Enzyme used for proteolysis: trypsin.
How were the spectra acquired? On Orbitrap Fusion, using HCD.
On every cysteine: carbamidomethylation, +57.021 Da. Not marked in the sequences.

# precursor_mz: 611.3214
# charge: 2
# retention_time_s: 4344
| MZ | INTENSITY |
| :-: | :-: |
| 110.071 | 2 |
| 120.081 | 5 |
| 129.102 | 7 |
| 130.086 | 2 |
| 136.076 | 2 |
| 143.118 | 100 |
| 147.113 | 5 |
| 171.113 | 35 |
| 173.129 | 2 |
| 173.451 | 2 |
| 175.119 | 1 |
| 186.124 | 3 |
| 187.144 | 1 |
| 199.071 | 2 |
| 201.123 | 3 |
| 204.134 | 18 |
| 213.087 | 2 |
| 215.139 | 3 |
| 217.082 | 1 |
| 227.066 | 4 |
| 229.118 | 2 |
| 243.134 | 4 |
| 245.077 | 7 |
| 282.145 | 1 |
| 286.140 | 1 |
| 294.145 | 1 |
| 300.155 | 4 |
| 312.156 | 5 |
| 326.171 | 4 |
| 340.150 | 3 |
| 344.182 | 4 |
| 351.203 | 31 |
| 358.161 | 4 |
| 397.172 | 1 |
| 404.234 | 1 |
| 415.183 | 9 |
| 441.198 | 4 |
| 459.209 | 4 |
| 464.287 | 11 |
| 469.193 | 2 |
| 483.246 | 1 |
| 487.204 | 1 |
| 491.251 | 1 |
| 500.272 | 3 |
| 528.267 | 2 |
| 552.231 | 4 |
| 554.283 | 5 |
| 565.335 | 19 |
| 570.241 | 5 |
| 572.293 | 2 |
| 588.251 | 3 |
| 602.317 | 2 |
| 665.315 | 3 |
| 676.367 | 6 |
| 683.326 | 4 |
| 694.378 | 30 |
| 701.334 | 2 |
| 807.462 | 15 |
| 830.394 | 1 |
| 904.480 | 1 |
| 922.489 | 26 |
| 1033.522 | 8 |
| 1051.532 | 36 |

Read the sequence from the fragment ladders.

The precursor at m/z 611.3214 with charge 2+ has a neutral mass of 1220.628 Da.

y ions, from the C-terminus, starting at water plus a proton (19.018):
y1 147.113: +128.095 = K
y2 204.134: +57.021 = G
y3 351.203: +147.069 = F
y4 464.287: +113.084 = L/I
y5 565.335: +101.048 = T
y6 694.378: +129.043 = E
y7 807.462: +113.084 = L/I
y8 922.489: +115.027 = D
y9 1051.532: +129.043 = E
How far from the last y ion to MH+? 170.10 = a gap, perhaps A + V, or G + L/I

b ions read from the N-terminal end; the starting point is a proton (1.007):
b2 171.113: +170.106 = a gap, perhaps A + V, or G + L/I
b3 300.155: +129.042 = E
b4 415.183: +115.028 = D
b5 528.267: +113.084 = L/I

Reading, N- to C-terminus: {170.106}EDLETLFGK (unresolved stretches are given as masses). Any L could be I.

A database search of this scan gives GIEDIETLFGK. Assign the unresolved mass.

GI accounts for the 170.106 gap (calc. 170.106).
Calculated mass 1220.629 Da; observed 1220.628 Da.

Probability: 0.99
Ion assignments:
147.11,y1 +K
204.13,y2 +G
351.20,y3 +F
464.29,y4 +L
565.34,y5 +T
694.38,y6 +E
807.46,y7 +I
404.23,y7(2+)
922.49,y8 +D
1051.53,y9 +E
171.11,b2 +GI
300.16,b3 +E
415.18,b4 +D
528.27,b5 +I
129.10,y1-18
130.09,y1-17
186.12,y2-18
676.37,y6-18
904.48,y8-18
1033.52,y9-18
282.15,b3-18
397.17,b4-18
143.12,a2
500.27,a5
602.32,p-18(2+)
187.14,int. TL-28
201.12,int. DI-28
215.14,int. TL
217.08,int. ED-28
227.07,int. ED-18
229.12,int. DI
243.13,int. IE
245.08,int. ED
326.17,int. IET-18
340.15,int. IED-18
344.18,int. IET
358.16,int. IED
459.21,int. DIET
487.20,int. EDIE
491.25,int. ETLF
120.08,immonium F